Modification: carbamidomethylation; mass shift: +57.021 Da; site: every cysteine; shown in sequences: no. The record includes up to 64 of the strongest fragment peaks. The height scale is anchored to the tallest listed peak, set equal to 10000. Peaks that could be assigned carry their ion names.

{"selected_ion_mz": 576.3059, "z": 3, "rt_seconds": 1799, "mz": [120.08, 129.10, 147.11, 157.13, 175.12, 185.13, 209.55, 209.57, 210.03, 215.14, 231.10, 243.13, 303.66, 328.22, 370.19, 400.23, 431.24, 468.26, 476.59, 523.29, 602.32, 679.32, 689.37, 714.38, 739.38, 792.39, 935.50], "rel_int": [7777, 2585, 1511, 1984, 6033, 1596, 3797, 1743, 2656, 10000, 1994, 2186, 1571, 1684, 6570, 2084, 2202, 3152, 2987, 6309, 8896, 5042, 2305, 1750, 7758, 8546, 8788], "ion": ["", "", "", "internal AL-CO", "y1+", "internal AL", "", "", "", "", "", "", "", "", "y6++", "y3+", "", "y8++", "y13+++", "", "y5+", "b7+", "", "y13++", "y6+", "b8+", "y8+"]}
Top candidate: DALHANGIPVHTTPQR (good)
PTMs: none
Precursor mass error: +2.8 ppm
Explained intensity: 57%
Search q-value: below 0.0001
Neutral mass: 1725.896 Da

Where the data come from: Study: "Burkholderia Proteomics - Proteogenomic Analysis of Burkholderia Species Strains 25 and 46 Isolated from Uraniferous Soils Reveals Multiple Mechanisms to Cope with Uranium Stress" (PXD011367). Organism: Burkholderia sp. H5.7(2011). Proteins were subjected to digestion with trypsin. Note that the instrument was Q Exactive.